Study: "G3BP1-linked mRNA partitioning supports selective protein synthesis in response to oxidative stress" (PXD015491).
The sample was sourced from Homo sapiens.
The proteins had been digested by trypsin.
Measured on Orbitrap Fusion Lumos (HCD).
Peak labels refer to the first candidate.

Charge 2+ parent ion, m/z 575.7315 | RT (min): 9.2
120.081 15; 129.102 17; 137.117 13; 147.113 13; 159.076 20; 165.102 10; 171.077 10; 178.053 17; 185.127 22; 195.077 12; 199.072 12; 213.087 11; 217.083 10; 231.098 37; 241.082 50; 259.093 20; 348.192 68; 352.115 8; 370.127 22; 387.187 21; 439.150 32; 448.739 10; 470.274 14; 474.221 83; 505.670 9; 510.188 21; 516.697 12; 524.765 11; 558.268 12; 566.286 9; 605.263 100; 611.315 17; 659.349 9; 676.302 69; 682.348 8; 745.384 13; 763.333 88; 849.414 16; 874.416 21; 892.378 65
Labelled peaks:
185.127,y1 +R(+10.01)
387.187,y3 +SD
474.221,y4 +S
605.263,y5 +M
676.302,y6 +A
763.333,y7 +S
892.378,y8 +E
259.093,b2 +EE
241.082,b2-H2O
370.127,b3-H2O
231.098,a2
159.076,SA internal
199.072,ES-H2O internal
217.083,ES internal
Putative IDs: {"EEESAMSSDR(+10.01)": "99%"}
Modifications: a heavy SILAC label on R10; Formula: C36[13C]6H69N9[15N]4O22S; Calculated monoisotopic mass: 1149.4484 Da; Cleavages seen: 7 of 9; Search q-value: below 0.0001; Protein: Myosin phosphatase Rho-interacting protein (MPRIP, Q6WCQ1); Position in protein: 245-254; Species: Homo sapiens